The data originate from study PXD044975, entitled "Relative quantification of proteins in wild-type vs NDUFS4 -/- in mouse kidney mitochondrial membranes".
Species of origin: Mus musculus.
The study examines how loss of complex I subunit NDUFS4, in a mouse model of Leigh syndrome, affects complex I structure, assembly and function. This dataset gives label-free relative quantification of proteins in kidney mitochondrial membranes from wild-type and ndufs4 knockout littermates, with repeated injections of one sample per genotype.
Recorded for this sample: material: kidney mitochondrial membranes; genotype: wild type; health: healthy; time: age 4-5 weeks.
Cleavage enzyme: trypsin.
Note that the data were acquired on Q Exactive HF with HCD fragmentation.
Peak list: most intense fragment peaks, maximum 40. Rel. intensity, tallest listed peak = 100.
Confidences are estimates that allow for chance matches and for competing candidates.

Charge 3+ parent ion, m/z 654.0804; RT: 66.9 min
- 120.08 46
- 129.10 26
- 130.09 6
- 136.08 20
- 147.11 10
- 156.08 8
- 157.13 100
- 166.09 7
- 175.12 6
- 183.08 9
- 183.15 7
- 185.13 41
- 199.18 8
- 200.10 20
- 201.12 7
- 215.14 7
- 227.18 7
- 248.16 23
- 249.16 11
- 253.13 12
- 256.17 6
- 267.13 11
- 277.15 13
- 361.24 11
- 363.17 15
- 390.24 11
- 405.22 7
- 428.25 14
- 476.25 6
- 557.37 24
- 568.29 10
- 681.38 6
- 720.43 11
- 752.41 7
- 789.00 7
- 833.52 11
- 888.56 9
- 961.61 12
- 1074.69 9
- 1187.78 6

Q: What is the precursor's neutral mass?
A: That works out to 1959.219 Da: (m/z − 1.00728) × 3.

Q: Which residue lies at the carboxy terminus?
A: Lysine, written K.

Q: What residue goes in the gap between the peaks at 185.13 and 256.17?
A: The distance between the peaks is 71.04, which fits the residue mass of alanine (A), 71.04.

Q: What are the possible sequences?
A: ALAQYLLLLKLYPVLTK
Confidence: high

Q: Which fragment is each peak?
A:
129.10	y(1)-H2O
130.09	y(1)-NH3
136.08	immonium Y
147.11	y(1)
157.13	a(2)
185.13	b(2)
199.18	int LL-CO
200.10	int AQ
215.14	int LT
227.18	int LL
248.16	y(2)
249.16	int YL-CO
256.17	b(3)
277.15	int YL
361.24	y(3)
363.17	int AQY
390.24	int YLL
405.22	int QYL
476.25	int LAQY
557.37	y(5)
720.43	y(6)
789.00	y(13)++
833.52	y(7)
888.56	y(15)++
961.61	y(8)
1074.69	y(9)
1187.78	y(10)

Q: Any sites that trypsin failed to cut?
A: Count: 1. Location: after K10.